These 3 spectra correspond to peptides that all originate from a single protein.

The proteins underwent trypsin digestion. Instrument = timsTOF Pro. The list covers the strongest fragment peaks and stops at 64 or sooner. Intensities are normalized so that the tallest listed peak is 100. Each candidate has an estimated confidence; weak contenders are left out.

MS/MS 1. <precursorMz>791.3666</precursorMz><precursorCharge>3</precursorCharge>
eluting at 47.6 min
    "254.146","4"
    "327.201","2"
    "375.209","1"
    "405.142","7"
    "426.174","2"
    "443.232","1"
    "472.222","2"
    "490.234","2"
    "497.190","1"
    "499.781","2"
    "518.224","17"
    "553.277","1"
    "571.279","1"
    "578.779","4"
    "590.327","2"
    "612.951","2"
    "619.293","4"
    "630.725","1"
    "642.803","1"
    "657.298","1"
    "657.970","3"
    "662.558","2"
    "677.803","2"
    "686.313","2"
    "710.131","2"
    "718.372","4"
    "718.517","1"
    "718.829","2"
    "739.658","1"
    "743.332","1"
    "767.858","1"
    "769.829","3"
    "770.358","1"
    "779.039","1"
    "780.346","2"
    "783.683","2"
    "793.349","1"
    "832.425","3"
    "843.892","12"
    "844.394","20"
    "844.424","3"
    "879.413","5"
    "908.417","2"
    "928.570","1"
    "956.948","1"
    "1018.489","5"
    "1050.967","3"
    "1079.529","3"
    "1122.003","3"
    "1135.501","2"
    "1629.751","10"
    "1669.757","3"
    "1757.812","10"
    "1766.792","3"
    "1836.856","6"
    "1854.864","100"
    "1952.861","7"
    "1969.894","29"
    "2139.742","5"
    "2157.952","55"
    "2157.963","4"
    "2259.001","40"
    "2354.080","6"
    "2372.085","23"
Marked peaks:
mz,ion
590.327,y5+
718.372,y6+ +Q
832.425,y7+ +N
1018.489,y9+ +AD
642.803,y11++ +EH
1629.751,y14+ +PTF
843.892,y15++ +G
1757.812,y16+ +A
879.413,y16++
1854.864,y17+ +P
1969.894,y18+ +D
1050.967,y19++ +M
2157.963,y20+ +G
2259.001,y21+ +T
518.224,b5+
686.313,b7+ +PA
743.332,b8+ +G
677.803,b13++
1669.757,y15-NH3+
1836.856,y17-H2O+
1952.861,y18-NH3+
254.146,b3-H2O+
490.234,a5+
2372.085,precursor+
405.142,int(TGMD)
844.394,y15++ 13C
Peptide call: ITGMDPAGPTFEHADNQNTLSR
Confidence: secure

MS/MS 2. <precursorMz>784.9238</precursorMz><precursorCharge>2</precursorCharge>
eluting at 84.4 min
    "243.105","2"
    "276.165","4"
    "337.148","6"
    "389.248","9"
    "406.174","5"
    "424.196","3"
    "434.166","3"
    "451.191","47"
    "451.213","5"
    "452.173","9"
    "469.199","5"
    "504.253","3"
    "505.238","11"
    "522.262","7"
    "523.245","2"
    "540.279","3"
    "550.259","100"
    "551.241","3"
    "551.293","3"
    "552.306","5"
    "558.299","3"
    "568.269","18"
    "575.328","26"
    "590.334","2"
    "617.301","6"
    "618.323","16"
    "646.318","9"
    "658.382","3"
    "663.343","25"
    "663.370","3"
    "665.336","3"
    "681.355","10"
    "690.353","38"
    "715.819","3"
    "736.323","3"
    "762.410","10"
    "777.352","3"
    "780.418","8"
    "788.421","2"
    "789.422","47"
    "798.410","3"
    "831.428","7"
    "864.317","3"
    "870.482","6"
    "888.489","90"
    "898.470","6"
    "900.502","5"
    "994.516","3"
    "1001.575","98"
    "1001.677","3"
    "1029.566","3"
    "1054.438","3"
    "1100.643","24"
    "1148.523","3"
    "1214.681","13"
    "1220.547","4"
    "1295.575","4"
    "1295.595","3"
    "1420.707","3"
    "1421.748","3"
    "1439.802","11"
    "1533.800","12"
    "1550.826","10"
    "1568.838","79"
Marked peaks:
mz,ion
276.165,y2+ +TR
389.248,y3+ +L
575.328,y4+ +W
690.353,y5+ +D
789.422,y6+ +V
888.489,y7+ +V
1001.575,y8+ +I
1100.643,y9+ +V
1214.681,y10+ +N
1439.802,y13+ +PGA
469.199,b5+
568.269,b6+ +V
681.355,b7+ +I
780.418,b8+ +V
994.516,b10+ +VD
558.299,y4-NH3+
870.482,y7-H2O+
337.148,b4-H2O+
451.191,b5-H2O+
452.173,b5-NH3+
550.259,b6-H2O+
551.241,b6-NH3+
663.343,b7-H2O+
762.410,b8-H2O+
540.279,a6+
1568.838,precursor+
Peptide call: EPGANVIVVDWLTR
Confidence: secure

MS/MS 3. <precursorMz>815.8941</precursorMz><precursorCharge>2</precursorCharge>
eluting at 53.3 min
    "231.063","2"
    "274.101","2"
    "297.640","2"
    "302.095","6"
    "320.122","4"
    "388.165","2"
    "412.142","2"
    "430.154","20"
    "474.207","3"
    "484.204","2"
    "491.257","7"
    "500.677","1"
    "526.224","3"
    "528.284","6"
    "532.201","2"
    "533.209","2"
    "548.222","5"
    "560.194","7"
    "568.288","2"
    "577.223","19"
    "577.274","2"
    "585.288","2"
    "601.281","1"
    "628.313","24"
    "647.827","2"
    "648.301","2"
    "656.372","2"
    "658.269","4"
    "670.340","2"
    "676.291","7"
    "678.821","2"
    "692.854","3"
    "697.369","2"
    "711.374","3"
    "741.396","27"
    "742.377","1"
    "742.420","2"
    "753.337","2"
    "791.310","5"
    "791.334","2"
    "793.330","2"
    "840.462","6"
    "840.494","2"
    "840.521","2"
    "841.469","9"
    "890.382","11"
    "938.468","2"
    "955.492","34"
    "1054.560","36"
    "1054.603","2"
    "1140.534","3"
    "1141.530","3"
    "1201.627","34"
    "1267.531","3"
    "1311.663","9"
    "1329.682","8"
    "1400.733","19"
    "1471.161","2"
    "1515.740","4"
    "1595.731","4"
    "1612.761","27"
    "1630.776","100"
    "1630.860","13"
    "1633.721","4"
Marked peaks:
mz,ion
491.257,y4+
628.313,y5+ +H
741.396,y6+ +L
840.462,y7+ +V
955.492,y8+ +D
1054.560,y9+ +V
1201.627,y10+ +F
1329.682,y11+ +Q
1400.733,y12+ +A
1515.740,y13+ +D
231.063,b2+ +DD
302.095,b3+ +A
430.154,b4+ +Q
577.223,b5+ +F
676.291,b6+ +V
791.310,b7+ +D
890.382,b8+ +V
1140.534,b10+ +LH
938.468,y8-NH3+
1311.663,y11-H2O+
412.142,b4-H2O+
560.194,b5-NH3+
274.101,a3+
1630.776,precursor+
1141.530,b10+ 13C
Peptide call: DDAQFVDVLHTNTR
Confidence: secure

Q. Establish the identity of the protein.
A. Lipoprotein lipase (lpla, A0A8C9XM54, Sander lucioperca).

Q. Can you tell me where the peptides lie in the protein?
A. EPGANVIVVDWLTR (122-135), ITGMDPAGPTFEHADNQNTLSR (198-219), DDAQFVDVLHTNTR (220-233).

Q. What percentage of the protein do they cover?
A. The coverage comes to 50 of 515 residues, or 10%.